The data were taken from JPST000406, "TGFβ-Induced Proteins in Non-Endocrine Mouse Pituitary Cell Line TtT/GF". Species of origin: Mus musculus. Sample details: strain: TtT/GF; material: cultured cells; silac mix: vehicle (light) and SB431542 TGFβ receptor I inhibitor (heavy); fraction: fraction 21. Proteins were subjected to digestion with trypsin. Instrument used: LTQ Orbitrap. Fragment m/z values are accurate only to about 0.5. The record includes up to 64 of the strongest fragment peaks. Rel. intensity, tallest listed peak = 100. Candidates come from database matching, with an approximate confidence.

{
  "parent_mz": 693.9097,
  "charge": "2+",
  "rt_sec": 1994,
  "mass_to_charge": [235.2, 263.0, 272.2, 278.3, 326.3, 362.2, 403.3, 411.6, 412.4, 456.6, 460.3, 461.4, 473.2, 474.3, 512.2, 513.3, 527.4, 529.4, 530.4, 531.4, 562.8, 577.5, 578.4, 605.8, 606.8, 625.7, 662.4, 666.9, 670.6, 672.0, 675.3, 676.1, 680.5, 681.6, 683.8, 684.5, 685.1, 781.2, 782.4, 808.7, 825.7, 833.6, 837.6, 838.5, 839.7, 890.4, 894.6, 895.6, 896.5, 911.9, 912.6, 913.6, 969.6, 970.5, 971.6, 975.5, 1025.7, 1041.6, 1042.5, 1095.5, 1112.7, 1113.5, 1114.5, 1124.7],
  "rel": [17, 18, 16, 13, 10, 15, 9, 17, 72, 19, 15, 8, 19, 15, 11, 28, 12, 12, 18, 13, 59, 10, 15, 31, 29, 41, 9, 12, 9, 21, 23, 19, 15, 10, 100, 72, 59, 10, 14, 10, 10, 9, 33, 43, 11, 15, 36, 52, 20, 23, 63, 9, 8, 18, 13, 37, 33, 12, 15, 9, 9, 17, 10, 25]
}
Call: YVVISQGLDK(+6)PR(+6) 99%
Mods: a heavy SILAC label on K10 and a heavy SILAC label on R12
Error: -1.5 ppm
Share of listed intensity explained: 38%
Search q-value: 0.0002
Species: Mus musculus
Observed mass: 1385.805 Da
Stretches of unproven order: Y1-V2, Q6-L8, P11-R12
Peak labels:
| m/z | ion |
|---|---|
| 278.3 | y2 +PR(+6) |
| 412.4 | y3 +K(+6) |
| 527.4 | y4 +D |
| 825.7 | y7 +QGL |
| 912.6 | y8 +S |
| 1025.7 | y9 +I |
| 513.3 | y9++ |
| 1124.7 | y10 +V |
| 562.8 | y10++ |
| 362.2 | b3 +YVV |
| 975.5 | b9 |
| 895.6 | y8-NH3 |
| 235.2 | a2 |
| 662.4 | a6 |
| 684.5 | parent-H2O++ |
| 896.5 | y8-NH3 isotope |
| 913.6 | y8 isotope |